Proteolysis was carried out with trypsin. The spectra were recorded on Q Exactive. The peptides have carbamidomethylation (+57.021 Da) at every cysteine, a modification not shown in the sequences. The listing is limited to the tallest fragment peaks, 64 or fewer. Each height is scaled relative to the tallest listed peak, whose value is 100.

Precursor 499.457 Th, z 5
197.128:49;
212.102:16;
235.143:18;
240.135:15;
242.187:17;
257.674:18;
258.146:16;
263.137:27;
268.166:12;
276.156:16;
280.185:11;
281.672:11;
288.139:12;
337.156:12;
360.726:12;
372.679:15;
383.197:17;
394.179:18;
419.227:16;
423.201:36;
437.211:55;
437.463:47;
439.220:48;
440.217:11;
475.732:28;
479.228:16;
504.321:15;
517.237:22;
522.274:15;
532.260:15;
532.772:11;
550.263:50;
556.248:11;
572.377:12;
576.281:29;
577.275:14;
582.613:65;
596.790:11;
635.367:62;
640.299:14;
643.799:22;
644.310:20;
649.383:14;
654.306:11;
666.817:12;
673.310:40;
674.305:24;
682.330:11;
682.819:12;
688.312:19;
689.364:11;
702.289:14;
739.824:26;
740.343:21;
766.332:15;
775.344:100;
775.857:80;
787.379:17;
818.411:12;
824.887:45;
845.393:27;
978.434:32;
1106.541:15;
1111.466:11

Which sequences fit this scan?
1) LKYVMLPVADQEKCELHYEK (confidence 99%)

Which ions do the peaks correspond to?
internal-PV at 197.128; b2 at 242.187; y2-18 at 258.146; internal-PVA at 268.166; y2 at 276.156; internal-PVAD at 383.197; internal-YVM at 394.179; y3 at 439.220; b4 at 504.321; y12^3 at 517.237; internal-KYVM at 522.274; y13^3 at 550.263; y4 at 576.281; y14^3 at 582.613; b5 at 635.367; internal-PVADQE at 640.299; y10-18^2 at 673.310; y10^2 at 682.330; y5 at 689.364; y11^2 at 739.824; y12^2 at 775.344; y6 at 818.411; y13^2 at 824.887; y7 at 978.434; y8 at 1106.541

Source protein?
Haptoglobin (Hp, P06866), residues 237 to 256.

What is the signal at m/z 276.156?
What appears at m/z 276.156 is y2, namely the last 2 residues (EK), charge 1+.